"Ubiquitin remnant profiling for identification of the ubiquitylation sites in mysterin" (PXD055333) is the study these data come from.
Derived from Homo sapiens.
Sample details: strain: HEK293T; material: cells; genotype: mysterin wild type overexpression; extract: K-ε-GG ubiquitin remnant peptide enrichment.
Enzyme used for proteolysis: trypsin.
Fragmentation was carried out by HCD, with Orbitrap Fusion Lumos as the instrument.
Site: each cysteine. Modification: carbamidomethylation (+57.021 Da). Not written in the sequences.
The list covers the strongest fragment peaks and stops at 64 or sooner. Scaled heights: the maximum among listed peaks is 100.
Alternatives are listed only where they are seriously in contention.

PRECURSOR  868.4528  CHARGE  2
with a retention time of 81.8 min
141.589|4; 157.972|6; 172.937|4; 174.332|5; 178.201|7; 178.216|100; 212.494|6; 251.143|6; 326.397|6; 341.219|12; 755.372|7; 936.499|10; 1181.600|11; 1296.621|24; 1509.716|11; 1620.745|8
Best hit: ILNVDNMK[+114.0429]QMIFR, probability 0.90
Mods: a diglycine remnant of ubiquitin on K8
Monoisotopic mass: 1734.8909 Da
Precursor mass error: +0.1 ppm
Explained intensity: 33%
Bond coverage: 5 of 12
Protein match: TBC1 domain family member 15 (TBC1D15, Q8TC07)
Organism: Homo sapiens
Measured neutral mass: 1734.891 Da
Order not shown by the fragments: N6-M7, K8-R13
Fragment ions: 1296.621: y9, 341.219: b3, 1181.600: y8, 1509.716: y11, 936.499: y6, 755.372: y11(2+)